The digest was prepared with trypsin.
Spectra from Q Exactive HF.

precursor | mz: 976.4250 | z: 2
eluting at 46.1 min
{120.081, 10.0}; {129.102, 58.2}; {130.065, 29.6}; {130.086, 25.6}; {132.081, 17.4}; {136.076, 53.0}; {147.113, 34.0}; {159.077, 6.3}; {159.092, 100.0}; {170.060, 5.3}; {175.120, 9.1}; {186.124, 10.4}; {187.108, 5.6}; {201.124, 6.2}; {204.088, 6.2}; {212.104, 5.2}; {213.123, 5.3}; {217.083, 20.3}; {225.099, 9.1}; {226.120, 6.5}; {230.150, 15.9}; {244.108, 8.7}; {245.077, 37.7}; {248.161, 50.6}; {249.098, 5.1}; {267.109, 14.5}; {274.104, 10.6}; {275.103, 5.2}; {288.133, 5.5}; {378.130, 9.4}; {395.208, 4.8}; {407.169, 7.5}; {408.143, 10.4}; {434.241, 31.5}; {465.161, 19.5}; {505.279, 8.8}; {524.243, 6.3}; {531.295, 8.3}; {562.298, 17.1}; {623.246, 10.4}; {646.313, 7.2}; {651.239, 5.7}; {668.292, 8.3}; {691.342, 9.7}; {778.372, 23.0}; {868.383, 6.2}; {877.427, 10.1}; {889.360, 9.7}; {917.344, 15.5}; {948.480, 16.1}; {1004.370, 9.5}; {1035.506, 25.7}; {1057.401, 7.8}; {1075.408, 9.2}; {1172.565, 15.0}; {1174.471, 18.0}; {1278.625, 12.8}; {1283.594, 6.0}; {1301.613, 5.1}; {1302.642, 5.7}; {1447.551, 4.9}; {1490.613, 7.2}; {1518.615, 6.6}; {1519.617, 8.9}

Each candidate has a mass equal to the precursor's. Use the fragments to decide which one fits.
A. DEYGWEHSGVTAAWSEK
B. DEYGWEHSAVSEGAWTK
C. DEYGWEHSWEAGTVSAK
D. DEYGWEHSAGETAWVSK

Answer: B
Compare the matched b and y ions: 12 for A, 20 for B, 12 for C and 13 for D.

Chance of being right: 0.99
Fragment assignments: y1-H2O 129.102, y1-NH3 130.086, imm Y 136.076, y1 147.113, internal SA 159.077, imm W 159.092, internal VS 187.108, a2 217.083, internal HS 225.099, y2-H2O 230.150, internal GW 244.108, b2 245.077, y2 248.161, internal EH-H2O 249.098, internal EH 267.109, internal SEG 274.104, internal WT 288.133, internal YGW 407.169, b3 408.143, y3 434.241, b4 465.161, y4 505.279, y5 562.298, a5 623.246, b5 651.239, y6 691.342, y7 778.372, b7 917.344, y9 948.480, b8 1004.370, y10 1035.506, b9-H2O 1057.401, b9 1075.408, y11 1172.565, b10 1174.471, y12-H2O 1283.594, y12 1301.613, a14 1490.613, b14 1518.615, b14 iso1 1519.617